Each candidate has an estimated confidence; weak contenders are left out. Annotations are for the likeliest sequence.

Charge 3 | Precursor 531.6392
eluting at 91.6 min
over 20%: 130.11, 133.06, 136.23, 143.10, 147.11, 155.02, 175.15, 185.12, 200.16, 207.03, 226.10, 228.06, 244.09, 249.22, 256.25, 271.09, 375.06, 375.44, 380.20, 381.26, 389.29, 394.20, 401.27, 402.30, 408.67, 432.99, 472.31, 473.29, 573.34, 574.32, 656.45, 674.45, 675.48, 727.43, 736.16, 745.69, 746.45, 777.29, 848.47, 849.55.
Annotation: {"175.15": "y1 +R", "401.27": "y3 +LL", "472.31": "y4 +A", "573.34": "y5 +T", "674.45": "y6 +T", "408.67": "y8 2+ +AA", "389.29": "b7 2+", "848.47": "b8 +A", "143.10": "a2", "256.25": "a3"}
Top candidate: LGLHDQLAATTALLR
Posterior probability: 99%
Elemental formula: C70H121N21O21 | Theoretical neutral mass: 1591.9046 Da | Intensity explained: 31% | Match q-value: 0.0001 | Species: Prymnesium parvum | Neutral mass: 1591.896 Da | Order not fixed by the main ion series: L1-L7

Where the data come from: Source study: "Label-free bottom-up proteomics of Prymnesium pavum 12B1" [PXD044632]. The sample material stems from Prymnesium parvum. Enzyme: trypsin. Fragment spectra were generated by HCD and measured on Orbitrap Fusion. Fragment masses are of low resolution, good to about 0.5 m/z.